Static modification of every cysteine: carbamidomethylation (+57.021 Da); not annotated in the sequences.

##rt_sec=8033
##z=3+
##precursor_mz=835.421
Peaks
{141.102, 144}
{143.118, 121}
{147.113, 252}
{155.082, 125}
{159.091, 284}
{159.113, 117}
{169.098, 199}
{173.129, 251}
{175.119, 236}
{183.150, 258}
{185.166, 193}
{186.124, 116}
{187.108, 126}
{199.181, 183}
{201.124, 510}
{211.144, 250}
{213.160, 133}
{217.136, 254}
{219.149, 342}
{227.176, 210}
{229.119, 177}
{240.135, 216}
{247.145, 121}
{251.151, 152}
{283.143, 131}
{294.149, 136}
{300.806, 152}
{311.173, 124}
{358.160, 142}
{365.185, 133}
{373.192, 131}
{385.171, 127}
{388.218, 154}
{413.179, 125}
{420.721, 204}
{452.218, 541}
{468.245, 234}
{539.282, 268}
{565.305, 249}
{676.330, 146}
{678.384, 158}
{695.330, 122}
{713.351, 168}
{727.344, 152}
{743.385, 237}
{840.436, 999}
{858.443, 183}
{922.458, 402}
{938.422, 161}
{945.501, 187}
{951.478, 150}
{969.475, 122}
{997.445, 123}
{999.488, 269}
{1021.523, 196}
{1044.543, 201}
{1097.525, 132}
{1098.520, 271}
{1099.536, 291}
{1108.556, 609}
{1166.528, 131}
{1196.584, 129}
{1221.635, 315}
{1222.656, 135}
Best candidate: LDPAAASSPTGESVISVDELISAM[Oxidation]K
Assignment confidence: almost certain, 99%
Other candidates: none in contention
Chemical formula: C106H178N26O41S
Theoretical neutral mass: 2503.2364 Da
Matched intensity: 40%
Organism: Rattus norvegicus
Neutral mass: 2503.241 Da
Order not shown by the fragments: L1-D2, P3-A5, P9-E12, S13-V14, D18-E19
What each peak is:
1108.56 y10+
452.22 y4+
201.12 a2+
922.46 y8+
1221.64 y11+
539.28 b6+
147.11 y1+
565.31 y5+
468.25 b5+
240.14 internal-PAA
1021.52 y9+
229.12 b2+
713.35 b8+
678.38 y6+
388.22 y4-CH4SO+
358.16 internal-DEL
294.15 y2+
365.19 y3+
1097.53 b12+
1166.53 b13-H2O+
385.17 internal-PTGE
311.17 internal-PAAA
695.33 b8-H2O+

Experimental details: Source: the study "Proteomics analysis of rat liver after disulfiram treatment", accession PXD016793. The sample comes from Rattus norvegicus. Sample details: strain: Sprague-Dawley; material: liver; treatment: disulfiram; dose: 100 mg/kg body weight; medium: standard diet; time: 12 weeks. Protease: trypsin. Measured on Q Exactive (HCD).